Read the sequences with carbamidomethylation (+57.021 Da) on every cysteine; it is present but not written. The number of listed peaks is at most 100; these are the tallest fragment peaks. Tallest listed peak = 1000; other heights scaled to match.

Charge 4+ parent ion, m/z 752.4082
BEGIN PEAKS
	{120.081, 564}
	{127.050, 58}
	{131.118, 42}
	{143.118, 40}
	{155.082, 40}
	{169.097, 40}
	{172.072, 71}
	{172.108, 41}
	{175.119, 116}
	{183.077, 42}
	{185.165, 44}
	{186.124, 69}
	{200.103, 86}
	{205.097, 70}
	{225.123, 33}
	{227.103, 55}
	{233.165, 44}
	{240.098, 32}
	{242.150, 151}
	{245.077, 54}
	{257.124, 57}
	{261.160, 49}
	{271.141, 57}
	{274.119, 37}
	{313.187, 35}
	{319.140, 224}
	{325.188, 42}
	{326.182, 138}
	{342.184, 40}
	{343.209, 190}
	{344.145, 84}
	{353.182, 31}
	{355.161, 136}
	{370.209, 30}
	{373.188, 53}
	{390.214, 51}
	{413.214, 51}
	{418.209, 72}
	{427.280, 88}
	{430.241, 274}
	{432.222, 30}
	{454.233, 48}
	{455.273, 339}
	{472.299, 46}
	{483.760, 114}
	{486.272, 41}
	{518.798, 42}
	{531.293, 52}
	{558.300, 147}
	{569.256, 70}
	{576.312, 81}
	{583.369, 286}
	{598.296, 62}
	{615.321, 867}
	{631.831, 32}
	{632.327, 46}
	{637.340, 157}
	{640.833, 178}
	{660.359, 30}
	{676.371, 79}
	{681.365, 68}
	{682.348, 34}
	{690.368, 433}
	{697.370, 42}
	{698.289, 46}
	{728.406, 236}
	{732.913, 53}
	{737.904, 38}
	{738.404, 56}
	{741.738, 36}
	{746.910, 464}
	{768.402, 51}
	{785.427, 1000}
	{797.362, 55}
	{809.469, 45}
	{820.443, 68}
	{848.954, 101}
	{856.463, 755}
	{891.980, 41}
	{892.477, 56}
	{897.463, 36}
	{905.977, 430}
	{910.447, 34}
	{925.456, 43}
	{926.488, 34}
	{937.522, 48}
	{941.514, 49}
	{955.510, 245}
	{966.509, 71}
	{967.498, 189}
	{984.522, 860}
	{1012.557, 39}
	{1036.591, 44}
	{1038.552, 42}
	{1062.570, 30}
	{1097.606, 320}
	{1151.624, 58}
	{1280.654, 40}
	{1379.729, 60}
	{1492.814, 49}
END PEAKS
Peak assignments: F immonium (120.081), int. PA (169.097), int. GN (172.072), y3(2+) (172.108), y1 (175.119), int. QA (200.103), int. FG (205.097), int. PE (227.103), int. IF-28 (233.165), int. QI (242.150), int. DE (245.077), int. QAG (257.124), int. IF (261.160), y5-17(2+) (271.141), int. IQA (313.187), int. FGN (319.140), y3-17 (326.182), y3 (343.209), int. DEV (344.145), int. PEQ (355.161), int. IQAG (370.209), y4-17 (413.214), int. FGNV (418.209), y4 (430.241), int. IFGN (432.222), y10-18(2+) (483.760), b9(2+) (518.798), y5 (558.300), b10(2+) (576.312), y6-17 (598.296), y6 (615.321), b11-18(2+) (631.831), b11-18(2+) M+1 (632.327), b17(3+) (637.340), b11(2+) (640.833), b12-18(2+) (681.365), b12(2+) (690.368), y7 (728.406), b13-18(2+) (737.904), b13-18(2+) M+1 (738.404), b13(2+) (746.910), y8-17 (768.402), y8 (785.427), b14(2+) (820.443), b15(2+) (848.954), y9 (856.463), b16-17(2+) (897.463), b16(2+) (905.977), b17(2+) (955.510), y10-18 (966.509), y10-17 (967.498), y10 (984.522), b9 (1036.591), y11 (1097.606), b10 (1151.624), b11 (1280.654), b12 (1379.729), b13 (1492.814)
Best candidate: RANVKPEQIDEVIFGNVIQAGLGQSPAR (prob. 99%)
Mass error: -0.3 ppm
Explained intensity: 80%
Backbone bonds with an ion: 18 of 27
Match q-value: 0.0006
Neutral mass: 3005.604 Da

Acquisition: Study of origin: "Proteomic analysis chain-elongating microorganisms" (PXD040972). Experimental condition: organism: Clostridium kluyveri-dominated enrichment culture; material: cell pellet; medium: mineral medium. Protein cleavage by trypsin. Acquired on Q Exactive with HCD.